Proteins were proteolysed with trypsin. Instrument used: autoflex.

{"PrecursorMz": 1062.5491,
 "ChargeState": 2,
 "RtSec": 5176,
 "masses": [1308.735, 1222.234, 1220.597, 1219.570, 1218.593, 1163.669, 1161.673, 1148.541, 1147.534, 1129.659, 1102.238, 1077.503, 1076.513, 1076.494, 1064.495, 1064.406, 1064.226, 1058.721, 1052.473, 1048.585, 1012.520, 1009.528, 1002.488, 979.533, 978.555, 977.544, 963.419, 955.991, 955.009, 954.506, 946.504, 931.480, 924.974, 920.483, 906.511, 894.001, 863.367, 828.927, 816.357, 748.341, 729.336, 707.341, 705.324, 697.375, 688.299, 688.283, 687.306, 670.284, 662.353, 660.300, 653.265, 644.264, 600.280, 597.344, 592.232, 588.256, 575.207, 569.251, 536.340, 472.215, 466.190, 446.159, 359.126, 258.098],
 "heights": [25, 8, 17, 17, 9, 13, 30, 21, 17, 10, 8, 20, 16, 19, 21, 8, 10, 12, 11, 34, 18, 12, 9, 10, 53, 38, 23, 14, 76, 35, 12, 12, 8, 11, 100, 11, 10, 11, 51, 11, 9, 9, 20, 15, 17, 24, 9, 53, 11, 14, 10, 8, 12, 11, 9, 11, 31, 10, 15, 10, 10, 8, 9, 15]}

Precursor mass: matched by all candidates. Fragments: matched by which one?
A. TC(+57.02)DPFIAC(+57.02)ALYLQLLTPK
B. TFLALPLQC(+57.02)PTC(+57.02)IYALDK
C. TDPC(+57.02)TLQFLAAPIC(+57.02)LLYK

Answer: C
The matched b and y ions number 0 for A, 0 for B and 14 for C.

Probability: 0.99
Identified fragments:
536.34 → y4
575.21 → b5
597.34 → internal PIC(+57.02)LL
600.28 → internal PC(+57.02)TLQ
660.30 → a6
670.28 → b6-H2O
688.30 → b6
816.36 → b7
906.51 → y7
954.51 → y16++
955.01 → y16++ isotope
963.42 → b8
977.54 → y8
1048.59 → y9
1076.51 → b9
1147.53 → b10
1148.54 → b10 isotope
1161.67 → y10
1218.59 → b11
1308.74 → y11